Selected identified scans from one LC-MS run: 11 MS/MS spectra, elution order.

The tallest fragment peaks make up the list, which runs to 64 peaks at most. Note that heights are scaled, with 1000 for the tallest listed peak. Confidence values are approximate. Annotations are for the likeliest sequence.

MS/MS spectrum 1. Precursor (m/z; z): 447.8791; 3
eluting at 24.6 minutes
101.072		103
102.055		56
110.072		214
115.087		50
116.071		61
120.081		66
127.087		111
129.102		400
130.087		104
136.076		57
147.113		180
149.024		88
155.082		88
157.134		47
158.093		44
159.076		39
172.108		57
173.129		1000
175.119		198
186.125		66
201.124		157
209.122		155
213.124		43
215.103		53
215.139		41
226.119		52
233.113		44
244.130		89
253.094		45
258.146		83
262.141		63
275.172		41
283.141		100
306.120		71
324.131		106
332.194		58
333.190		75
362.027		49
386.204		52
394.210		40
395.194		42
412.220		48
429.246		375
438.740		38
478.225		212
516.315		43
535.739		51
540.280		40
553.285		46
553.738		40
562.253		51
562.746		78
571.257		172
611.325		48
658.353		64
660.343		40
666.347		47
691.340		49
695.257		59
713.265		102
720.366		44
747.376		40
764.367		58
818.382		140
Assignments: 147.113 is y1, 275.172 is y2, 332.194 is y3, 429.246 is y4, 658.353 is y6, 818.382 is y7, 478.225 is y8^2, 535.739 is y9^2, 571.257 is y10^2, 201.124 is b2, 129.102 is y1-H2O, 130.087 is y1-NH3, 258.146 is y2-NH3, 412.220 is y4-NH3, 540.280 is y5-NH3, 562.253 is y10-H2O^2, 562.746 is y10-NH3^2, 173.129 is a2, 127.087 is internal PG-CO, 155.082 is internal PG, 226.119 is internal QP, 253.094 is internal DH, 283.141 is internal QPG, 324.131 is internal ADH, 101.072 is Imm-Q, 110.072 is Imm-H
Proposed peptides:
1) SLADHC(cam)TQPGQK (0.99)

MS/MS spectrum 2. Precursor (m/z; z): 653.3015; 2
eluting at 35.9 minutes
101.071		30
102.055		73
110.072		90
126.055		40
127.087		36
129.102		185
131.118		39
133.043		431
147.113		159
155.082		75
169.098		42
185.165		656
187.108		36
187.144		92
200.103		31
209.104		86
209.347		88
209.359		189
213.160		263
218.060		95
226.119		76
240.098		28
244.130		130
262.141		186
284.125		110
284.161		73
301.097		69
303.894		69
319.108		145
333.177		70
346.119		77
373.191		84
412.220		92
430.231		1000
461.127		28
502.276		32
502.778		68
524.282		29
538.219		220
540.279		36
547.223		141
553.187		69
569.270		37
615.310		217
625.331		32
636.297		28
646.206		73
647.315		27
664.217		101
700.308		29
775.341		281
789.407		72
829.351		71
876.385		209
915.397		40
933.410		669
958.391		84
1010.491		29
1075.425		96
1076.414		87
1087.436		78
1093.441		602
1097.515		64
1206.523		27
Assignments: 147.113 is y1, 262.141 is y2, 333.177 is y3, 430.231 is y4, 615.310 is y6, 775.341 is y7, 933.410 is y9, 1093.441 is y10, 547.223 is y10^2, 1206.523 is y11, 213.160 is b2, 373.191 is b3, 129.102 is y1-H2O, 244.130 is y2-H2O, 412.220 is y4-H2O, 540.279 is y5-H2O, 915.397 is y9-H2O, 1075.425 is y10-H2O, 1076.414 is y10-NH3, 538.219 is y10-H2O^2, 185.165 is a2, 169.098 is internal PA, 218.060 is internal C(cam)G, 226.119 is internal QP, 284.125 is internal PAD, 301.097 is internal C(cam)GT-H2O, 319.108 is internal C(cam)GT, 346.119 is internal C(cam)GQ, 101.071 is Imm-Q, 133.043 is Imm-C(cam)
Proposed peptides:
1) VLC(cam)GTC(cam)GQPADK (0.99)

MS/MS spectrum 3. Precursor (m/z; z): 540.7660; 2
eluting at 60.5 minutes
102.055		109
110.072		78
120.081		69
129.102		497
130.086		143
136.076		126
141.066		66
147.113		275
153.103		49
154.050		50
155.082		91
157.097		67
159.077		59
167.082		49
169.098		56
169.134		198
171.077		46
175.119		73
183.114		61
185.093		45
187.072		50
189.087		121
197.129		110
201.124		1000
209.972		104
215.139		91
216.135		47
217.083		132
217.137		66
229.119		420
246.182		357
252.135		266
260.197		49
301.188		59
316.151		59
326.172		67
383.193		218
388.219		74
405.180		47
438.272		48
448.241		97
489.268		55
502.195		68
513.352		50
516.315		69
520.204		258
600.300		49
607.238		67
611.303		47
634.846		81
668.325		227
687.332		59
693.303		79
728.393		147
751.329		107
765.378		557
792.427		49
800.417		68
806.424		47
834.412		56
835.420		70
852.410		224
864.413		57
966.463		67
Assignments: 147.113 is y1, 246.182 is y2, 448.241 is y4, 611.303 is y5, 668.325 is y6, 765.378 is y7, 383.193 is y7^2, 852.410 is y8, 229.119 is b2, 316.151 is b3, 129.102 is y1-H2O, 130.086 is y1-NH3, 201.124 is a2, 155.082 is internal PG, 157.097 is internal SP-CO, 167.082 is internal SP-H2O, 185.093 is internal SP, 405.180 is internal SPGY, 520.204 is internal PGYSD, 136.076 is Imm-Y
Proposed peptides:
1) DLSPGYSDVK (0.99)

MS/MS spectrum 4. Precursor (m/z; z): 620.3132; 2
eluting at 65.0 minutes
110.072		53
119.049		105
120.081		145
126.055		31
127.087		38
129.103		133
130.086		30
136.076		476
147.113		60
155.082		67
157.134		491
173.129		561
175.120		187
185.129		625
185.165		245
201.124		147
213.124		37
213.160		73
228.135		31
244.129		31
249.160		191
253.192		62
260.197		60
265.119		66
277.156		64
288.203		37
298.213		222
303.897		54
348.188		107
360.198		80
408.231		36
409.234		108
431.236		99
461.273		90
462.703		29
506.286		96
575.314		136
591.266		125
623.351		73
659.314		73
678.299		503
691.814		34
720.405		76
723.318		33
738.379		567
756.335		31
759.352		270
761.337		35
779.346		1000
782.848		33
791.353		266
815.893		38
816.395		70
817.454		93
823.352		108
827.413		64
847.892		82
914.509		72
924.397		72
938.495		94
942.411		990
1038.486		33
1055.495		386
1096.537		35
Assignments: 175.120 is y1, 360.198 is y3, 431.236 is y4, 591.266 is y5, 678.299 is y6, 779.346 is y7, 942.411 is y8, 1055.495 is y9, 185.129 is b2, 298.213 is b3, 461.273 is b4, 761.337 is y7-H2O, 924.397 is y8-H2O, 462.703 is y8-H2O^2, 157.134 is a2, 249.160 is internal LY-CO, 265.119 is internal YT, 277.156 is internal LY, 136.076 is Imm-Y
Proposed peptides:
1) ALLYTSC(cam)AGQR (0.99)

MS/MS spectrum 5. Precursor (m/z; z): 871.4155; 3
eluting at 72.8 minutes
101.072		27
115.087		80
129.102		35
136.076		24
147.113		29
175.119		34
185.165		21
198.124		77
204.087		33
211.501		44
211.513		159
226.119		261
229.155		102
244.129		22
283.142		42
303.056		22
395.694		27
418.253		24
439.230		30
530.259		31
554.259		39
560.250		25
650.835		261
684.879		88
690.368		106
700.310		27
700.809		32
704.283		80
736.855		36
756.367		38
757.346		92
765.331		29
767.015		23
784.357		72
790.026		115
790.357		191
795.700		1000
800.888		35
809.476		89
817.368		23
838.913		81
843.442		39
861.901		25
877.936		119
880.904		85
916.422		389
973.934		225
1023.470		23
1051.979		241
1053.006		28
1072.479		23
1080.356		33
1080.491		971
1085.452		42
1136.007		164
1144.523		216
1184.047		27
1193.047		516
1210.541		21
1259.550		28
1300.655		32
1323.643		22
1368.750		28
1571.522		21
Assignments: 175.119 is y1, 418.253 is y3, 395.694 is y6^2, 1300.655 is y12, 650.835 is y12^2, 736.855 is y14^2, 800.888 is y15^2, 880.904 is y16^2, 916.422 is y17^2, 973.934 is y18^2, 1023.470 is y19^2, 1051.979 is y20^2, 1080.491 is y21^2, 1144.523 is y22^2, 1193.047 is y23^2, 795.700 is y23^3, 1136.007 is y22-NH3^2, 1184.047 is y23-H2O^2, 1210.541 is b25-H2O^2, 101.072 is a2, 198.124 is internal PQ-CO, 226.119 is internal PQ, 283.142 is internal PQG, 439.230 is internal PQGGV, 554.259 is internal PQGGVD
Proposed peptides:
1) AGVPQGGVDAC(cam)QGDSGGPLVQEDSRR (0.99)

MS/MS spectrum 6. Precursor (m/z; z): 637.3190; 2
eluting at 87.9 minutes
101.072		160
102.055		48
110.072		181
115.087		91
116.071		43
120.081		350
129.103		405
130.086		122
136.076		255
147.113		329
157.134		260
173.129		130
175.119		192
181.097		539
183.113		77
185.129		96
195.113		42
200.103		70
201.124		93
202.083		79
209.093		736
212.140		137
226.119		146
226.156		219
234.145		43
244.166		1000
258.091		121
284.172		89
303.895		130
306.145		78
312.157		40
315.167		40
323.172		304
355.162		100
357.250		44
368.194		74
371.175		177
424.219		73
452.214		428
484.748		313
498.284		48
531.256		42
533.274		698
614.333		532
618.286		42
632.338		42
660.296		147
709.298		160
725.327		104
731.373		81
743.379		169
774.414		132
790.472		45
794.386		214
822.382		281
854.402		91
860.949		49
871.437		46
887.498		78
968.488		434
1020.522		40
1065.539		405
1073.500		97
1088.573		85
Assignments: 147.113 is y1, 244.166 is y2, 357.250 is y3, 614.333 is y5, 743.379 is y6, 871.437 is y7, 968.488 is y8, 484.748 is y8^2, 1065.539 is y9, 533.274 is y9^2, 209.093 is b2, 306.145 is b3, 531.256 is b5, 660.296 is b6, 129.103 is y1-H2O, 130.086 is y1-NH3, 226.156 is y2-H2O, 854.402 is y7-NH3, 181.097 is a2, 195.113 is internal PP, 226.119 is internal PQ, 258.091 is internal PC(cam), 323.172 is internal PPQ, 355.162 is internal PQE, 371.175 is internal PC(cam)I, 452.214 is internal PPQE, 709.298 is internal PPQEPC(cam), 725.327 is internal PQEPC(cam)I, 101.072 is Imm-Q, 102.055 is Imm-E
Proposed peptides:
1) (pyro)-QPPPQEPC(cam)IPK (0.99)

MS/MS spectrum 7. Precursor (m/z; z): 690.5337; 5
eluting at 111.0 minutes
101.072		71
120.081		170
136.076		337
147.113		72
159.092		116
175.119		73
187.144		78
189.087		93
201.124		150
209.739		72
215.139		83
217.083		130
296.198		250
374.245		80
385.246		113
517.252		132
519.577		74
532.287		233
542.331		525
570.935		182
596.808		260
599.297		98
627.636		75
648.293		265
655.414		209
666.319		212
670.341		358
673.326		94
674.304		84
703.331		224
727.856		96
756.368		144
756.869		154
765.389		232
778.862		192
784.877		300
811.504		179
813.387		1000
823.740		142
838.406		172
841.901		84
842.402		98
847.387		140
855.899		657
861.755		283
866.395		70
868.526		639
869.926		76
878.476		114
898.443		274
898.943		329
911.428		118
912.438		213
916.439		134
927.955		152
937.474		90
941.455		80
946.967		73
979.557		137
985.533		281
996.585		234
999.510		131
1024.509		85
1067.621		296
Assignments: 175.119 is y1, 532.287 is y8^2, 596.808 is y9^2, 670.341 is y10^2, 727.856 is y11^2, 756.368 is y12^2, 784.877 is y13^2, 813.387 is y14^2, 869.926 is y15^2, 898.443 is y16^2, 599.297 is y16^3, 946.967 is y17^2, 823.740 is y22^3, 861.755 is y23^3, 517.252 is b4, 703.331 is b5, 866.395 is b6, 778.862 is b12^2, 519.577 is b12^3, 855.899 is b14^2, 570.935 is b14^3, 912.438 is b15^2, 627.636 is b16^3, 847.387 is b14-NH3^2, 838.406 is a6, 101.072 is Imm-Q, 120.081 is Imm-F, 136.076 is Imm-Y, 159.092 is Imm-W, 756.869 is y12^2 M+1, 898.943 is y16^2 M+1
Proposed peptides:
1) RWSSWYNGHRPEPGLGGGDFETFENLRQR (0.99)

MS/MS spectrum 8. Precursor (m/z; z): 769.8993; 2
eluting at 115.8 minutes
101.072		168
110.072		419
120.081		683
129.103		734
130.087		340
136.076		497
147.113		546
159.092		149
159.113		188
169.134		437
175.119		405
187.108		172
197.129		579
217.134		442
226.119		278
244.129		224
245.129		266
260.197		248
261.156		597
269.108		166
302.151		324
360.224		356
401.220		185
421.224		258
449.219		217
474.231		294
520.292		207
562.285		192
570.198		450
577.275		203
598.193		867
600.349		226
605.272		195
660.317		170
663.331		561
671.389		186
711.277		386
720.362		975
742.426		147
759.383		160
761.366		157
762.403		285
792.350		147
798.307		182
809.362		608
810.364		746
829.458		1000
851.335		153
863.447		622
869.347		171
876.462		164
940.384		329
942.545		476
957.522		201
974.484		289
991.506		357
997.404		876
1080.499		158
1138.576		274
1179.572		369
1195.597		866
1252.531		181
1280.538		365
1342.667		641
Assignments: 147.113 is y1, 261.156 is y2, 360.224 is y3, 562.285 is y5, 663.331 is y6, 762.403 is y7, 863.447 is y8, 991.506 is y9, 1138.576 is y10, 1195.597 is y11, 1342.667 is y12, 720.362 is y13^2, 197.129 is b2, 401.220 is b4, 876.462 is b8, 1179.572 is b11, 129.103 is y1-H2O, 130.087 is y1-NH3, 244.129 is y2-NH3, 974.484 is y9-NH3, 759.383 is b7-H2O, 169.134 is a2, 217.134 is internal PF-CO, 245.129 is internal PF, 302.151 is internal PFG, 449.219 is internal PFGF, 577.275 is internal PFGFQ, 101.072 is Imm-Q, 120.081 is Imm-F
Proposed peptides:
1) VPFGFQTVTSDVNK (0.99)

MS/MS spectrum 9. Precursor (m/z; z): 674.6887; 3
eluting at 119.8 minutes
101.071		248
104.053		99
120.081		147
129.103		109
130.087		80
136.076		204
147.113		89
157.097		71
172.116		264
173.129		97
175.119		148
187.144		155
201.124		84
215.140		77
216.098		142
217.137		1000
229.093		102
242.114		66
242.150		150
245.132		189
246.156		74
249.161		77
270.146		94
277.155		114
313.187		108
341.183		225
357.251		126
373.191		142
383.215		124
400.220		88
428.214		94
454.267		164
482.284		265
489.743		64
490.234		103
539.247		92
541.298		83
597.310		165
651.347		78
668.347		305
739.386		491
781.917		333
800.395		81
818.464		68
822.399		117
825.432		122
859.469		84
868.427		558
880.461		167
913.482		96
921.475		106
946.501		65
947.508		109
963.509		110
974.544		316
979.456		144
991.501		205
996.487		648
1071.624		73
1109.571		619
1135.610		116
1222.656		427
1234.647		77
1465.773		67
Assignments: 175.119 is y1, 246.156 is y2, 383.215 is y3, 482.284 is y4, 597.310 is y5, 668.347 is y6, 739.386 is y7, 868.427 is y8, 996.487 is y9, 1109.571 is y10, 1222.656 is y11, 1465.773 is y14, 781.917 is y15^2, 825.432 is y16^2, 245.132 is b2, 373.191 is b3, 800.395 is b8, 913.482 is b9, 979.456 is y9-NH3, 489.743 is y9-H2O^2, 490.234 is y9-NH3^2, 880.461 is y17-H2O^2, 217.137 is a2, 129.103 is internal GV-CO, 157.097 is internal GV, 216.098 is internal QS, 242.114 is internal PSG, 242.150 is internal IQ, 341.183 is internal PSGV, 454.267 is internal PSGVI, 101.071 is Imm-Q, 104.053 is Imm-M
Proposed peptides:
1) MIQSPSGVILQEAADVHAR (0.99)

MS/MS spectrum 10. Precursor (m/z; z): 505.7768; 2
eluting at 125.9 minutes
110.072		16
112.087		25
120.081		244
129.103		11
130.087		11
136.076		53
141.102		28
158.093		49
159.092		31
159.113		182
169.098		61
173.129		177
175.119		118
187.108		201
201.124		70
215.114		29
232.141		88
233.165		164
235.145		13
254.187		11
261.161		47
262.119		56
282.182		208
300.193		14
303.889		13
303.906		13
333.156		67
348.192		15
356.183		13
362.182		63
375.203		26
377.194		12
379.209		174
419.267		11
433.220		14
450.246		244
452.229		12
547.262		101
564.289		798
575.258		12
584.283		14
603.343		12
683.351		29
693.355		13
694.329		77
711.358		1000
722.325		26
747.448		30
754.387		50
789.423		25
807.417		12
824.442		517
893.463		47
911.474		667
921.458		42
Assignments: 175.119 is y1, 232.141 is y2, 379.209 is y3, 450.246 is y4, 564.289 is y5, 711.358 is y6, 356.183 is y6^2, 824.442 is y7, 911.474 is y8, 187.108 is b2, 300.193 is b3, 158.093 is y1-NH3, 215.114 is y2-NH3, 362.182 is y3-NH3, 433.220 is y4-NH3, 547.262 is y5-NH3, 694.329 is y6-NH3, 807.417 is y7-NH3, 893.463 is y8-H2O, 169.098 is b2-H2O, 282.182 is b3-H2O, 159.113 is a2, 173.129 is internal SL-CO, 201.124 is internal SL, 233.165 is internal LF-CO, 261.161 is internal LF, 262.119 is internal FN, 333.156 is internal FNA, 348.192 is internal SLF, 375.203 is internal LFN, 112.087 is Imm-R-NH3, 120.081 is Imm-F
Proposed peptides:
1) VSLFNAFGR (0.99)

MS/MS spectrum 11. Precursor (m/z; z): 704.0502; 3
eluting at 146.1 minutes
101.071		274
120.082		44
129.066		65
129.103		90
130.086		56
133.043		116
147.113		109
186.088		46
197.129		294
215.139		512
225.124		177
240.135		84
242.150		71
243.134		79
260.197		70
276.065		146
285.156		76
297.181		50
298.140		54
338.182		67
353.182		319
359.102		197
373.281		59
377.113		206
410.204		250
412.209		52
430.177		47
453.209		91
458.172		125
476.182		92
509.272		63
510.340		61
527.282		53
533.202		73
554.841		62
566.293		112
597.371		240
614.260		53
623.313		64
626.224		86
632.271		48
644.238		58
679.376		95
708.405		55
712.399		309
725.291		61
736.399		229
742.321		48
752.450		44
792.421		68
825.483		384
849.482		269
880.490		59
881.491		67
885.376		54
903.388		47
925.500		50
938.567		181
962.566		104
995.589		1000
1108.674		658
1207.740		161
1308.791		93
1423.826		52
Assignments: 147.113 is y1, 260.197 is y2, 373.281 is y3, 510.340 is y4, 597.371 is y5, 712.399 is y6, 825.483 is y7, 938.567 is y8, 995.589 is y9, 1108.674 is y10, 554.841 is y10^2, 1207.740 is y11, 1308.791 is y12, 1423.826 is y13, 792.421 is y14^2, 243.134 is b2, 527.282 is b5, 903.388 is b8, 129.103 is y1-H2O, 130.086 is y1-NH3, 925.500 is y17-H2O^2, 225.124 is b2-H2O, 353.182 is b3-H2O, 410.204 is b4-H2O, 509.272 is b5-H2O, 885.376 is b8-H2O, 215.139 is a2, 186.088 is internal QG, 242.150 is internal LQ, 276.065 is internal C(cam)D, 285.156 is internal QGV, 338.182 is internal SHL, 359.102 is internal C(cam)DT-H2O, 377.113 is internal C(cam)DT, 453.209 is internal LDSH, 476.182 is internal VC(cam)DT, 101.071 is Imm-Q, 133.043 is Imm-C(cam)
Proposed peptides:
1) ELQGVC(cam)DTVLGLLDSHLIK (0.99)

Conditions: Sample species: Homo sapiens. Sample details: material: stimulated saliva; extract: LysC and trypsin digest; method: nano-LC C18 reversed phase, Q Exactive HF, top12 DDA HCD. Ion dissociation was performed by HCD.